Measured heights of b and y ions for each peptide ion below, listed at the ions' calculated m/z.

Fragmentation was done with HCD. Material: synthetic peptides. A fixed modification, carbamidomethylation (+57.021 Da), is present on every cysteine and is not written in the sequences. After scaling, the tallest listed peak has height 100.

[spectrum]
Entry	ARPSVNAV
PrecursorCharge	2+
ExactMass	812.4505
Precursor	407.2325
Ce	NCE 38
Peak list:
118.0863 = 67 <y1> / 189.1234 = 22 <y2> / 228.1455 = 36 <b2>
412.2303 = 61 <b4> / 511.2987 = 50 <b5> / 625.3416 = 100 <b6>
696.3787 = 11 <b7>

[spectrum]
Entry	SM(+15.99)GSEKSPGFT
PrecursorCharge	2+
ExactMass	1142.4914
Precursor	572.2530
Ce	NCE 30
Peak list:
120.0655 = 64 <y1> / 235.0747 = 100 <b2> / 267.1339 = 35 <y2>
292.0962 = 18 <b3> / 324.1554 = 2 <y3> / 379.1282 = 10 <b4>
410.6789 = 3 <b8++> / 421.2082 = 63 <y4> / 439.1896 = 9 <b9++>
508.1708 = 7 <b5> / 508.2402 = 24 <y5> / 512.7239 = 25 <b10++>
528.7369 = 7 <y10++> / 723.2978 = 27 <b7> / 765.3777 = 14 <y7>
820.3505 = 1 <b8> / 852.4098 = 12 <y8> / 877.3720 = 42 <b9>
909.4312 = 93 <y9> / 1024.4404 = 19 <b10>

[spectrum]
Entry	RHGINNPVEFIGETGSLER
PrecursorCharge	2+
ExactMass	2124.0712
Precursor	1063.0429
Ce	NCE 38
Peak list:
175.1190 = 100 <y1> / 504.2776 = 13 <y4> / 509.2649 = 28 <b9++>
561.2991 = 15 <y5> / 582.7991 = 18 <b10++> / 662.3468 = 46 <y6>
692.3587 = 33 <b6> / 848.4108 = 21 <y8> / 888.4799 = 18 <b8>
1017.5225 = 38 <b9> / 1108.5634 = 13 <y10> / 1164.5908 = 21 <b10>
1433.7271 = 54 <y13> / 1831.9185 = 15 <y17>

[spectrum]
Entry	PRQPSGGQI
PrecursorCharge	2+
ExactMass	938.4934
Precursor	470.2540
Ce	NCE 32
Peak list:
132.1019 = 36 <y1> / 240.1399 = 2 <b4++> / 254.1611 = 40 <b2>
260.1605 = 4 <y2> / 283.6559 = 8 <b5++> / 312.1666 = 10 <b6++>
340.6774 = 25 <b7++> / 382.2197 = 38 <b3> / 404.7067 = 27 <b8++>
461.2354 = 3 <y5> / 479.2725 = 4 <b4> / 558.2882 = 6 <y6>
566.3045 = 43 <b5> / 623.3260 = 45 <b6> / 680.3475 = 100 <b7>
808.4060 = 79 <b8> / 842.4479 = 7 <y8>

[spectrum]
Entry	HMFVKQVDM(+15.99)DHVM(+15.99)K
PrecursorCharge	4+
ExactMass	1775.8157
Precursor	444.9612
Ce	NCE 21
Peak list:
147.1128 = 12 <y1> / 265.6414 = 22 <y4++> / 269.1067 = 29 <b2>
294.1482 = 8 <y2> / 322.1729 = 10 <b5++> / 378.8354 = 33 <y9+++>
386.2021 = 10 <b6++> / 393.2166 = 8 <y3> / 396.6726 = 25 <y6++>
416.1751 = 35 <b3> / 421.5338 = 12 <y10+++> / 435.7364 = 47 <b7++>
454.1860 = 45 <y7++> / 462.2094 = 14 <b11+++> / 493.2498 = 39 <b8++>
495.2322 = 10 <b12+++> / 503.5794 = 43 <y12+++> / 503.7202 = 67 <y8++>
515.2435 = 100 <b4> / 544.2440 = 10 <b13+++> / 547.2595 = 53 <y13+++>
567.7495 = 53 <y9++> / 631.7970 = 8 <y10++> / 643.3384 = 41 <b5>
692.8105 = 10 <b11++>

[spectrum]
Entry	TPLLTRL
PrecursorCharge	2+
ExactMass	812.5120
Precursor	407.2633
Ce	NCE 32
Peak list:
132.1019 = 38 <y1> / 199.1077 = 12 <b2> / 288.2030 = 13 <y2>
312.1918 = 4 <b3> / 341.7159 = 2 <b6++> / 356.7394 = 36 <y6++>
389.2507 = 30 <y3> / 425.2758 = 1 <b4> / 502.3347 = 100 <y4>
615.4188 = 91 <y5> / 712.4716 = 18 <y6>

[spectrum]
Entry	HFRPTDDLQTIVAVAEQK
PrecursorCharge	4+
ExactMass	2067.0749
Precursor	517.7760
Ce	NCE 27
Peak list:
147.1128 = 3 <y1> / 275.1714 = 8 <y2> / 287.6634 = 2 <y5++>
323.1819 = 2 <y6++> / 370.8491 = 3 <b9+++> / 372.7162 = 6 <y7++>
404.2140 = 8 <y3> / 404.5316 = 5 <b10+++> / 435.1987 = 12 <b7++>
442.2263 = 2 <b11+++> / 475.2511 = 33 <y4> / 491.7407 = 16 <b8++>
555.7700 = 53 <b9++> / 574.3195 = 32 <y5> / 606.2938 = 100 <b10++>
639.3362 = 2 <b5> / 641.3304 = 2 <b17+++> / 645.3566 = 62 <y6>
662.8359 = 27 <b11++> / 712.3701 = 12 <b12++> / 744.4250 = 71 <y7>
747.8886 = 5 <b13++> / 857.5091 = 3 <y8> / 982.4741 = 7 <b8>

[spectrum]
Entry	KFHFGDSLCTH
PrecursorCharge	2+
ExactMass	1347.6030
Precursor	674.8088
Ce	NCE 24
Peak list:
156.0768 = 71 <y1> / 257.1244 = 26 <y2> / 276.1707 = 15 <b2>
413.2296 = 22 <b3> / 417.1551 = 9 <y3> / 537.2271 = 100 <y9++>
560.2980 = 15 <b4> / 610.7613 = 43 <y10++> / 617.2712 = 18 <y5>
789.3196 = 35 <y7> / 932.4625 = 11 <b8> / 936.3880 = 40 <y8>
1073.4469 = 23 <y9> / 1092.4932 = 12 <b9> / 1193.5408 = 24 <b10>
1220.5153 = 7 <y10>

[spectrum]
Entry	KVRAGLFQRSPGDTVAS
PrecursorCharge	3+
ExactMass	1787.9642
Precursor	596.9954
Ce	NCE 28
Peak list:
106.0499 = 11 <y1> / 177.0870 = 26 <y2> / 528.8249 = 1 <b9++>
572.3409 = 1 <b10++> / 649.3780 = 1 <b12++> / 706.8915 = 26 <b13++>
757.4153 = 73 <b14++> / 806.9495 = 100 <b15++> / 842.4681 = 24 <b16++>

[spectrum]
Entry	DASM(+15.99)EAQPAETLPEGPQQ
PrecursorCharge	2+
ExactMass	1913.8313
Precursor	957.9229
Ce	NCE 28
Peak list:
147.0764 = 7 <y1> / 274.1034 = 1 <b3> / 275.1350 = 2 <y2>
372.1878 = 15 <y3> / 421.1388 = 3 <b4> / 429.2092 = 20 <y4>
550.1813 = 8 <b5> / 558.2518 = 2 <y5> / 621.2184 = 14 <b6>
655.3046 = 100 <y6> / 749.2770 = 17 <b7> / 768.3887 = 10 <y7>
869.4363 = 3 <y8> / 917.3669 = 2 <b9> / 998.4789 = 1 <y9>
1046.4095 = 2 <b10> / 1069.5160 = 2 <y10> / 1147.4572 = 1 <b11>
1166.5688 = 20 <y11> / 1260.5413 = 2 <b12> / 1294.6273 = 1 <y12>